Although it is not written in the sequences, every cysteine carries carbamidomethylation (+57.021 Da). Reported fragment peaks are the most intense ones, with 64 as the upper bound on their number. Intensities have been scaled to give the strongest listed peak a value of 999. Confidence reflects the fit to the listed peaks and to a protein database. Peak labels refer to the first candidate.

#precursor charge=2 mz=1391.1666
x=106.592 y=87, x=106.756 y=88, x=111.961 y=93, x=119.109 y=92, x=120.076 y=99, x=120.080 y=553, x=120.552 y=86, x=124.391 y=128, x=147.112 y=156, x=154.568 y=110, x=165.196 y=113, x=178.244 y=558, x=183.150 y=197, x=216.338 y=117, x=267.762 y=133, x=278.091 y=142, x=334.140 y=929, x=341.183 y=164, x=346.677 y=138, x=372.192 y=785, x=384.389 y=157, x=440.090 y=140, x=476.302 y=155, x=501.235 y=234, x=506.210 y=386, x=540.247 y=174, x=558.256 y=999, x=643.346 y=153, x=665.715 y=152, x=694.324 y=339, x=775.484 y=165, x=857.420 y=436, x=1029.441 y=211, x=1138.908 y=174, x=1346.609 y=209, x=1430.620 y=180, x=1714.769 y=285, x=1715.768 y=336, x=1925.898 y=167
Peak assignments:
- b(5)+, 558.26
- internal FEG, 334.14
- b(3)+, 372.19
- Imm-F, 120.08
- b(7)+, 857.42
- y(4)+, 506.21
- y(15)+ isotope, 1715.77
- y(15)+, 1714.77
- b(4)+, 501.24
- y(11)+, 1346.61
- b(5)-H2O+, 540.25
- y(1)+, 147.11
Suggested sequence: [Gln->pyro-Glu]-QLFEGLWPLPDGVSYNSYLIDDEK
Confidence: 90%
Also possible: none close
Chemical formula: C130H185N27O41; Calculated mass: 2780.3221 Da; Mass error: -1.3 ppm; Explained intensity: 56%; Cleavages seen: 8 of 23; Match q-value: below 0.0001

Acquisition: Sample source (organism): Prevotella intermedia ATCC 25611 = DSM 20706. Sample conditions: strain: ATCC 25611; medium: brain-heart infusion and tryptic soy broth with hemin, vitamin K and cysteine; time: 24 h growth. Protein digestion was performed with trypsin. Which instrument? Orbitrap Fusion Lumos.